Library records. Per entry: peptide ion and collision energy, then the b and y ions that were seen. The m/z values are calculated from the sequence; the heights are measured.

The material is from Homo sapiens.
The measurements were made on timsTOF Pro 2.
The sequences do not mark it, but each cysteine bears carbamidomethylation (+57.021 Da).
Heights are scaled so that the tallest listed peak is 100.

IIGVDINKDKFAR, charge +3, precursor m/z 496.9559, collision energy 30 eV
382.724	43	y6(2+)
393.224	46	y3
439.746	19	y7(2+)
496.288	65	y8(2+)
521.319	100	y4
553.801	53	y9(2+)
603.336	59	y10(2+)
631.846	71	y11(2+)
636.346	73	y5
688.388	25	y12(2+)
764.441	34	y6
878.484	41	y7
991.568	23	y8
1106.595	7	y9
1205.664	32	y10

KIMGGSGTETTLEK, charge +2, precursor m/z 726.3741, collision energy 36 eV
373.227	100	b3
574.302	15	b6
591.335	33	y5
720.377	75	y6
732.371	42	b8
861.413	78	b9
878.447	14	y8
1022.500	40	y10
1063.509	96	b11
1079.521	29	y11
1176.593	14	b12
1210.562	60	y12
1323.646	15	y13

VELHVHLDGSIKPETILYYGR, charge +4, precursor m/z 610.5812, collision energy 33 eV
342.202	43	b3
395.204	100	y3
479.261	48	b4
556.293	33	y9(2+)
558.267	73	y4
671.351	65	y5
713.396	77	b13(2+)
715.389	14	b6
784.435	13	y6
862.965	39	y15(2+)
885.483	13	y7
931.494	39	y16(2+)
1104.589	29	b19(2+)
1111.578	52	y9
1239.673	44	y10

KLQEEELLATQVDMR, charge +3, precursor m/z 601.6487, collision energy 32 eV
306.159	69	y2
375.184	31	y6(2+)
410.703	54	y7(2+)
421.186	100	y3
499.287	28	b4
520.255	85	y4
628.330	33	b5
648.313	71	y5
749.361	64	y6
757.373	49	b6
820.398	69	y7
870.457	27	b7
933.482	52	y8
983.541	14	b8
1054.578	29	b9

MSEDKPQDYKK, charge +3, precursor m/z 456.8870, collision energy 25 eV
219.080	54	b2
275.208	68	y2
341.182	9	y5(2+)
438.271	28	y3
453.756	70	y7(2+)
511.269	100	y8(2+)
553.298	23	y4
575.791	88	y9(2+)
619.307	100	y10(2+)
681.357	25	y5
778.409	65	y6
906.504	20	y7
1021.531	9	y8

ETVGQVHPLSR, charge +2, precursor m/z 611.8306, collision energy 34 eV
375.235	8	y3
472.288	100	y4
515.246	26	b5
609.347	67	y5
614.314	19	b6
708.415	34	y6
893.495	17	y8
992.564	6	y9

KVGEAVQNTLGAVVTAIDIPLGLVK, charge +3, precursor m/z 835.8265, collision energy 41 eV
414.235	100	b4
584.820	25	b12(2+)
626.424	52	y6
683.888	34	b14(2+)
734.412	76	b15(2+)
739.508	22	y7
967.619	19	y9
1139.703	45	y11
1168.632	18	b12
1267.700	27	b13
1366.769	14	b14

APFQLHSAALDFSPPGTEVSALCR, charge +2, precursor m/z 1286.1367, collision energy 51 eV
781.399	15	b7
1036.557	35	b10
1186.589	14	y11
1385.685	38	b13
1420.689	100	y13

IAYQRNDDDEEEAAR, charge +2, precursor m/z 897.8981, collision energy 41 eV
317.193	61	y3
348.192	34	b3
446.236	54	y4
575.278	13	y5
704.321	15	y6
819.348	33	y7
861.421	29	b7
934.375	76	y8
976.448	100	b8
1049.402	33	y9
1091.475	30	b9
1620.677	67	b14

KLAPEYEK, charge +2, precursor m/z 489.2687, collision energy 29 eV
276.155	8	y2
313.223	22	b3
439.219	75	y3
539.319	18	b5
568.261	46	y4
665.314	96	y5
702.382	9	b6
736.351	100	y6
849.435	75	y7

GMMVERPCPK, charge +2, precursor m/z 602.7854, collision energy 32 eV
501.249	61	y4
657.350	49	y5
704.322	88	b6
786.393	33	y6
961.405	39	b8
1016.502	100	y8

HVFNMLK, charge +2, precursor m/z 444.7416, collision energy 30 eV
237.135	42	b2
498.246	100	b4
505.280	32	y4
629.286	24	b5
652.349	5	y5
751.417	29	y6

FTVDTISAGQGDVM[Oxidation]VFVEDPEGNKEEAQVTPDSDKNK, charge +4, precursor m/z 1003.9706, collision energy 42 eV
348.192	77	b3
389.251	95	y3
452.722	15	y8(2+)
463.219	45	b4
502.256	31	y9(2+)
504.278	48	y4
564.266	78	b5
601.804	42	y11(2+)
677.350	82	b6
764.383	15	b7
803.389	35	y7
835.420	32	b8
904.437	92	y8
993.474	55	y18(2+)
1003.505	62	y9
1020.500	23	b10
1050.988	38	y19(2+)
1115.509	15	y20(2+)
1165.043	100	y21(2+)
1238.577	71	y22(2+)
1288.112	15	y23(2+)
1361.629	57	y24(2+)
1411.163	15	y25(2+)
1460.686	22	y13
1468.677	20	y26(2+)
1668.762	69	y31(2+)
1684.789	89	b16

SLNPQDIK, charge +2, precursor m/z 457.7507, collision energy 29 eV
260.197	100	y2
315.166	60	b3
375.224	52	y3
412.219	80	b4
503.282	64	y4
540.278	25	b5
655.305	94	b6